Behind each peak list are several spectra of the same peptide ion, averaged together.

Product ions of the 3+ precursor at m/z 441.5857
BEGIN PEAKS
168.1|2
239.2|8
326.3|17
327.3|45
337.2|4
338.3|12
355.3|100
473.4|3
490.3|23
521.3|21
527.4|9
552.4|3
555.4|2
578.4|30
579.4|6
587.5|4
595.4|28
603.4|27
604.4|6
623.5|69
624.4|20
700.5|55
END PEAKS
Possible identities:
#1 RVVPGNPLDDIK (0.90)
Modifications: none; Cleavages seen: 4 of 11
Peak annotations:
- 355.3: b_3
- 623.5: b_6
- 700.5: y_6
- 327.3: a_3
- 595.4: a_6
- 603.4: y_5
- 490.3: y_4
- 624.4: b_6 13C
- 338.3: b_3-NH3
- 239.2: b_2-NH3
- 604.4: y_5 13C
- 337.2: b_3-H2O
- 473.4: y_4-NH3

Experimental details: The sample was sourced from Zea mays. These are HCD spectra. Expect fragment mass errors of up to 0.5 m/z.